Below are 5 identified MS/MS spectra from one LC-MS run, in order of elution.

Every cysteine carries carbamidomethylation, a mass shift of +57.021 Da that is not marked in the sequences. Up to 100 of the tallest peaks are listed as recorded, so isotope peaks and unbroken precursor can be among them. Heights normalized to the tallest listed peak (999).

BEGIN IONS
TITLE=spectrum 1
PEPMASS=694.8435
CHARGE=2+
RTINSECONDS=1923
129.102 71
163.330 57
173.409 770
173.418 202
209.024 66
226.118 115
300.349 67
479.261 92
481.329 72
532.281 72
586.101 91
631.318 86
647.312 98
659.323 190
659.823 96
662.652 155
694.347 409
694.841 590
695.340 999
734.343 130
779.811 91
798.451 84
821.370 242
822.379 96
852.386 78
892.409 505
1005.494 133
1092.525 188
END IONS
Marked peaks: y5 at 532.281; y6 +N(+0.98) at 647.312; y7 +S at 734.343; y8 +S at 821.370; y9 +A at 892.409; y10 +L at 1005.494; y11 +S at 1092.525; y13++ +PQ at 659.323; b5-H2O at 479.261; p++ at 694.841; int PQ at 226.118; y13++ 13C at 659.823; p++ 13C at 695.340; y8 13C at 822.379
Proposed peptide: APQSLASSN(+0.98)SAQAR
How sure: very likely
Elemental formula: C55H93N19O23; Monoisotopic mass: 1387.6692 Da; Mass error: +2.4 ppm; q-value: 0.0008; Precursor neutral mass: 1387.672 Da

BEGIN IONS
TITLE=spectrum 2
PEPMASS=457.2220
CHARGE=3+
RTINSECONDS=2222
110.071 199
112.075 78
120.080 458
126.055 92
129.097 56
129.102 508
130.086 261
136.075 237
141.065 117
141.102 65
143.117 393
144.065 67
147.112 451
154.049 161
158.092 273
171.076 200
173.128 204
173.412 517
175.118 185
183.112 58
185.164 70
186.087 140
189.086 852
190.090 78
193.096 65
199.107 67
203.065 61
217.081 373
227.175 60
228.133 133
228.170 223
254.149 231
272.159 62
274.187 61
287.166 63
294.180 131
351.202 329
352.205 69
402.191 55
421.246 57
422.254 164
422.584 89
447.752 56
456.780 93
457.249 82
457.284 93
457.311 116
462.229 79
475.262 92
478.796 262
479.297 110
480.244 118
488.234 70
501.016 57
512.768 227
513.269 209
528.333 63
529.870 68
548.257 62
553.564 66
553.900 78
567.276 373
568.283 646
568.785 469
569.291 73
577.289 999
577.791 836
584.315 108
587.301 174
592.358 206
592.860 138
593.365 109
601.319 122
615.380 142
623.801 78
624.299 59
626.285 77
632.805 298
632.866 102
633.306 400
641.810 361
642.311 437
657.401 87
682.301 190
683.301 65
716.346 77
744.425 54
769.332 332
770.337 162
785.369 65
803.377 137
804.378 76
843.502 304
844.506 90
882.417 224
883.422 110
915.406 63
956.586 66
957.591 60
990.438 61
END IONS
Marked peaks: y1 +K at 147.112; y2 +F at 294.180; y3 +G at 351.202; y4 +E at 480.244; y5 +S at 567.276; y6 +D at 682.301; y7 +S at 769.332; y8 +I at 882.417; y9++ +K(+14.02) at 512.768; y10++ +E at 577.289; y11++ +E at 641.810; b2 +SE at 217.081; b4 +EK(+14.02) at 488.234; b5 +I at 601.319; b7 +SD at 803.377; b7++ at 402.191; y1-H2O at 129.102; y1-NH3 at 130.086; y4-H2O at 462.229; y10-H2O++ at 568.283; y11-H2O++ at 632.805; b7-H2O at 785.369; a2 at 189.086; int SD at 203.065; int EK(+14.02)-H2O at 254.149; int EK(+14.02) at 272.159; imm F at 120.080; a2 13C at 190.090; y3 13C at 352.205; y9++ 13C at 513.269; y10-H2O++ 13C at 568.785; y10-H2O++ 13C2 at 569.291; y10++ 13C at 577.791; y11-H2O++ 13C at 633.306; y11++ 13C at 642.311; y6 13C at 683.301; y7 13C at 770.337; b7 13C at 804.378; y8 13C at 883.422
Proposed peptide: SEEK(+14.02)ISDSEGFK
How sure: very likely
Elemental formula: C58H92N14O24; Monoisotopic mass: 1368.6409 Da; Mass error: +2.4 ppm; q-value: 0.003; Precursor neutral mass: 1368.644 Da

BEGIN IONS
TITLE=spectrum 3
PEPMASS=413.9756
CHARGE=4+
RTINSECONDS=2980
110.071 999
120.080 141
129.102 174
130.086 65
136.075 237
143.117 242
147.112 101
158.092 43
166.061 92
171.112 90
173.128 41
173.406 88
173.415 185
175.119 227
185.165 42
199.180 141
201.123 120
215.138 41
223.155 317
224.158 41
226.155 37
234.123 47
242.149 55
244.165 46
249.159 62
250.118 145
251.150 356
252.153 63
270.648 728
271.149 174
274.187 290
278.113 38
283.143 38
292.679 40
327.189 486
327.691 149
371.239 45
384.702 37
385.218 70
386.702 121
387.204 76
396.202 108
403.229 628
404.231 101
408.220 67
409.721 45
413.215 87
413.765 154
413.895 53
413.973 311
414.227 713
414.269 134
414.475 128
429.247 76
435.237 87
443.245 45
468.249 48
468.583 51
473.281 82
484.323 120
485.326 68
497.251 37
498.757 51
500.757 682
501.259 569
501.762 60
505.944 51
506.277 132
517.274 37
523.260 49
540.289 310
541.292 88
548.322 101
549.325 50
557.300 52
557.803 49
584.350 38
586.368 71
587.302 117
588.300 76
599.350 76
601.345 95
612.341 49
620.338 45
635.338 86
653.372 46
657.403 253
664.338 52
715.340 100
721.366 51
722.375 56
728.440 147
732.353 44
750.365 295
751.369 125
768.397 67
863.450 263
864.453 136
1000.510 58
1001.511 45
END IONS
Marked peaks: y1 +R at 175.119; y2 +V at 274.187; y3 +E at 403.229; y4 +H at 540.289; y4++ at 270.648; y5 +I at 653.372; y5++ at 327.189; y6 +D at 768.397; y6++ at 384.702; y8++ +DI at 498.757; y10++ +TK(+14.02) at 620.338; y11+++ +Y at 468.249; y12+++ +L at 505.944; b2 +HL at 251.150; b6++ at 386.702; b7++ +I at 443.245; b8 +D at 1000.510; b8++ at 500.757; b9++ +I at 557.300; y1-NH3 at 158.092; y3-H2O at 385.218; y4-NH3 at 523.260; b3-H2O at 396.202; b4-H2O at 497.251; a2 at 223.155; p-NH3++++ at 409.721; p++++ at 413.973; int TK(+14.02)-H2O at 226.155; int TK(+14.02) at 244.165; imm H at 110.071; imm Y at 136.075; a2 13C at 224.158; b2 13C at 252.153; y4++ 13C at 271.149; y5++ 13C at 327.691; b6++ 13C at 387.204; y3 13C at 404.231; y11+++ 13C at 468.583; b8++ 13C at 501.259; b8++ 13C2 at 501.762; y4 13C at 541.292; b9++ 13C at 557.803; b8 13C at 1001.511
Proposed peptide: HLYTK(+14.02)DIDIHEVR
How sure: very likely
Elemental formula: C74H117N21O22; Monoisotopic mass: 1651.8682 Da; Mass error: +3.1 ppm; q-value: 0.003; Precursor neutral mass: 1651.873 Da

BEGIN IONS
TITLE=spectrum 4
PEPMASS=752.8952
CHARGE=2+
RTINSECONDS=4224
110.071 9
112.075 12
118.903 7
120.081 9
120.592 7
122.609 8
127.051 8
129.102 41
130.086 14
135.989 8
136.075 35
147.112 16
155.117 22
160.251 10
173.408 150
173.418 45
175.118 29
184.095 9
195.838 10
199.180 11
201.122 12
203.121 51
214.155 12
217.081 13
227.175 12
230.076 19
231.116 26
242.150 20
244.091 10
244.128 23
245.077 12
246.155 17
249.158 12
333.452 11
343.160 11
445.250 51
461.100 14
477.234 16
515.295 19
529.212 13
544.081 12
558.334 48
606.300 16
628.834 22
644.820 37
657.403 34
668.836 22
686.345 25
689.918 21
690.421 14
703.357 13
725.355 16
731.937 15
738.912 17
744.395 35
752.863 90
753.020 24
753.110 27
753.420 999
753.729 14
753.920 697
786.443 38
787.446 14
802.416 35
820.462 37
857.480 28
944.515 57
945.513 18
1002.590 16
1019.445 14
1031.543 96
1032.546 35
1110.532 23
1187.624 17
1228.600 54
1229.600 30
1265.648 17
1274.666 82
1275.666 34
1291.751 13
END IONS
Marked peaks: y1 +R at 175.118; y2 +A at 246.155; y4 +AQ at 445.250; y5 +I at 558.334; y6 +V at 657.403; y7 +E at 786.443; y8 +A at 857.480; y9 +S at 944.515; y10 +S at 1031.543; y11 +K(+27.99) at 1187.624; y12 +S at 1274.666; y13++ +M at 703.357; b2 +VM at 231.116; y12-H2O++ at 628.834; a2 at 203.121; y7 13C at 787.446; y9 13C at 945.513; y10 13C at 1032.546; y12 13C at 1275.666
Proposed peptide: VMSK(+27.99)SSAEVIAQAR
How sure: very likely
Elemental formula: C62H109N19O22S; Monoisotopic mass: 1503.7715 Da; Mass error: +2.9 ppm; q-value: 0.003; Precursor neutral mass: 1503.776 Da

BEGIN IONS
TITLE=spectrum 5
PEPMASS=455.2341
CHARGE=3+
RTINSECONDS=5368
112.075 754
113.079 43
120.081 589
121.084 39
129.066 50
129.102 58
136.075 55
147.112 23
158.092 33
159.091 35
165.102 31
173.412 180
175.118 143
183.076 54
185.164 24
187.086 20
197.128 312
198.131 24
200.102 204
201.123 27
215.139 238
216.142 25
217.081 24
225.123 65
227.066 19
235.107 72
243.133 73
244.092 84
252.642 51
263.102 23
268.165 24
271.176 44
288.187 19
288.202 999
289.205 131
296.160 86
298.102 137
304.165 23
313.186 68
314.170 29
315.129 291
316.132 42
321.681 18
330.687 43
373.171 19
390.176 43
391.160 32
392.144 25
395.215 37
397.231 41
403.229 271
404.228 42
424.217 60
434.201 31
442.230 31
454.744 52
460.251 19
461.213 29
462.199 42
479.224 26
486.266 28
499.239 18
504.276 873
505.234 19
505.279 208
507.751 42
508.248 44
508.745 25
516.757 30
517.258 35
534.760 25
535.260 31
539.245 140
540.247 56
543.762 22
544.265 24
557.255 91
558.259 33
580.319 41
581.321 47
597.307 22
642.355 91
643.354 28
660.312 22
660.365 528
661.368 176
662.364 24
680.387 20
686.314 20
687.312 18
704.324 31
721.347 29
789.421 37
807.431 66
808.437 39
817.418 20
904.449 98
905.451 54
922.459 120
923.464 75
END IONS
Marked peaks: y1 +R at 175.118; y2 +L at 288.202; y3 +D at 403.229; y4 +T at 504.276; y4++ at 252.642; y5 +K(+27.99) at 660.365; y5++ at 330.687; y6 +F at 807.431; y7 +D at 922.459; b2 +EI at 243.133; b3 +A at 314.170; b4 +Q at 442.230; b5 +D at 557.255; b6 +F at 704.324; y1-NH3 at 158.092; y2-NH3 at 271.176; y4-H2O at 486.266; y5-H2O at 642.355; y5-H2O++ at 321.681; y6-H2O at 789.421; y6-H2O++ at 395.215; y7-H2O at 904.449; y8-H2O++ at 516.757; b2-H2O at 225.123; b3-H2O at 296.160; b4-H2O at 424.217; b5-H2O at 539.245; b6-H2O at 686.314; a2 at 215.139; int AQ at 200.102; int TD at 217.081; int DF-CO at 235.107; int QD at 244.092; int DF at 263.102; int FK(+27.99) at 304.165; int IAQ at 313.186; int AQD at 315.129; int K(+27.99)TD at 373.171; int QDF at 391.160; int AQDF at 462.199; imm F at 120.081; imm F 13C at 121.084; a2 13C at 216.142; y2 13C at 289.205; int AQD 13C at 316.132; y3 13C at 404.228; y4 13C at 505.279; y8-H2O++ 13C at 517.258; b5-H2O 13C at 540.247; b5 13C at 558.259; y5-H2O 13C at 643.354; y5 13C at 661.368; y6 13C at 808.437; y7-H2O 13C at 905.451; y7 13C at 923.464
Proposed peptide: EIAQDFK(+27.99)TDLR
How sure: very likely
Elemental formula: C59H94N16O21; Monoisotopic mass: 1362.6779 Da; Mass error: +1.8 ppm; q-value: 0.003; Precursor neutral mass: 1362.680 Da

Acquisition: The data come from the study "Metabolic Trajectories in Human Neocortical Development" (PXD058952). Sample origin: Homo sapiens. Digestion: trypsin. These are HCD spectra acquired on Orbitrap Fusion.